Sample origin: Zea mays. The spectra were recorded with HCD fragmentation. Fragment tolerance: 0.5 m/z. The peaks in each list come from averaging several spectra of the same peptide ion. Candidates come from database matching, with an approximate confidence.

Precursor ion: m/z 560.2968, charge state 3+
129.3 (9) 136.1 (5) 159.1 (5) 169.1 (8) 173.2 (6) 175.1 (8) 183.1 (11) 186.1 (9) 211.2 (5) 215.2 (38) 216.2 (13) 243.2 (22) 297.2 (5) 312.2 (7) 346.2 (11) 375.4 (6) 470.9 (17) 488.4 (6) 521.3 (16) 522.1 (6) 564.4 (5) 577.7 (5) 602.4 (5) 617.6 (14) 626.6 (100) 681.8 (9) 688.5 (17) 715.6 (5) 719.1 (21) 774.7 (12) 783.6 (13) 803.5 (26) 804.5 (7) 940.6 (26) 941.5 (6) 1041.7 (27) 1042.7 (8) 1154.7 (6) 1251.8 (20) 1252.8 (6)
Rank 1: LEGQPLTHDEALLSR [99%]
Modified residues: none
Explained intensity: 76%
Bond coverage: 11 of 14
Residues whose order the peaks leave open: G3-Q4, E10-A11, L13-S14
Peaks accounted for: y1+ (175.1), a2+ (215.2), b2+ (243.2), y3+ (375.4), y8++ (470.9), y4+ (488.4), y9++ (521.3), y11-H2O++ (617.6), y11++ (626.6), y6+ (688.5), y13++ (719.1), y14-H2O++ (774.7), y14++ (783.6), y7+ (803.5), y7+ isotope (804.5), y8+ (940.6), y8+ isotope (941.5), y9+ (1041.7), y9+ isotope (1042.7), y10+ (1154.7), y11+ (1251.8), y11+ isotope (1252.8)